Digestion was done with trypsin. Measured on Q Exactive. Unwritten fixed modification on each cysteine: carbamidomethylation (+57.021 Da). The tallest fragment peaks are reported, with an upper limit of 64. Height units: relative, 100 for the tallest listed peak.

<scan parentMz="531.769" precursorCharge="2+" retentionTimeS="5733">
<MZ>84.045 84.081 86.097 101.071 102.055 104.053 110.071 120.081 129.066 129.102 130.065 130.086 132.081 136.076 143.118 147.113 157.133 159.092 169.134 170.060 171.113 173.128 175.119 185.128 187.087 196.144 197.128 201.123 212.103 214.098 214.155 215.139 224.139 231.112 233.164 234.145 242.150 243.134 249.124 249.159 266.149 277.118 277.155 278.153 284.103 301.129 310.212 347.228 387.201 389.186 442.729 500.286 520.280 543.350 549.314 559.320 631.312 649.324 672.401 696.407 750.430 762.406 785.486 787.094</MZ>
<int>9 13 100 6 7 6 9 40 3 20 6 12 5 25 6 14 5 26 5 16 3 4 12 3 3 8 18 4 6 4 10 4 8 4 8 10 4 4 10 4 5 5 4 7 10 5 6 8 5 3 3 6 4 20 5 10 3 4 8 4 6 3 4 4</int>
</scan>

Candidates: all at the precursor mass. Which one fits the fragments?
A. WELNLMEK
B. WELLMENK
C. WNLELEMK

Option C: WNLELEMK. Matched b and y ions: 2 for A, 1 for B and 6 for C.

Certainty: 99%
Assigned peaks:
  86.097 imm L/I
  159.092 imm W
  129.102 y1-H2O
  147.113 y1
  84.081 imm K-NH3
  130.086 y1-NH3
  284.103 b2-NH3
  84.045 imm E-H2O
  102.055 imm E
  278.153 y2
  104.053 imm M
  301.129 b2
  520.280 y4
  649.324 y5
  389.186 y3-H2O
  762.406 y6
  631.312 y5-H2O